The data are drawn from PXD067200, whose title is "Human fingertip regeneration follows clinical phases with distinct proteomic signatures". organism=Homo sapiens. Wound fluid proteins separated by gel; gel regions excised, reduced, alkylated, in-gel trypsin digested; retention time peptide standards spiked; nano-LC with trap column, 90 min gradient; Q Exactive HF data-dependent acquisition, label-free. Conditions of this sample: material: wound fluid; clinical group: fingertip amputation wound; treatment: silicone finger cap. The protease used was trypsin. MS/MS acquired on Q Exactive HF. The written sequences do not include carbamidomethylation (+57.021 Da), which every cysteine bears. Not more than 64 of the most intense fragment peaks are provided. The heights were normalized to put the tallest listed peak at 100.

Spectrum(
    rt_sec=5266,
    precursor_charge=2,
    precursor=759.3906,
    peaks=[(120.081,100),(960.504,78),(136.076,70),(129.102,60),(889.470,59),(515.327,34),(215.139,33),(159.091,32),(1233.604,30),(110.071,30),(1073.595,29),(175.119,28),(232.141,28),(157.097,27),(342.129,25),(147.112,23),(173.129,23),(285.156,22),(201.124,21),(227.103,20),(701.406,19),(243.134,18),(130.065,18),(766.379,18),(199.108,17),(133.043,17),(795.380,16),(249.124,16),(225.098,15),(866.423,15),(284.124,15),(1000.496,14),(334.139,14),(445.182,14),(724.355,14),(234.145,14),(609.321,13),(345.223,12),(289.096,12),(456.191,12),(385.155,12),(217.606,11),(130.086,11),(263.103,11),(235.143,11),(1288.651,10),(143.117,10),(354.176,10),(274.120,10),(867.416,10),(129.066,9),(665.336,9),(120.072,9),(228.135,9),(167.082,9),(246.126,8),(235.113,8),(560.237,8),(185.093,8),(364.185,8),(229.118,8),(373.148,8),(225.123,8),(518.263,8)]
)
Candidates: {"GVQCLAMGWGLLGR": "very strong"}
Modifications: only the fixed ones; Chemical formula: C66H108N20O17S2; Monoisotopic mass: 1516.7643 Da; Intensity explained: 38%; Protein: Neutrophil elastase (ELANE, P08246); Organism: Homo sapiens; Specificity: one end was not made by the enzyme; Residues the ladder does not order: G1-V2, M7-G8, G10-L11
Annotation:
129.102  a2
133.043  imm. C(cam)
157.097  b2
159.091  imm. W
175.119  y1
232.141  y2
285.156  b3
345.223  y3
445.182  b4
515.327  y5
701.406  y6
889.470  y8
960.504  y9
1073.595  y10
1233.604  y11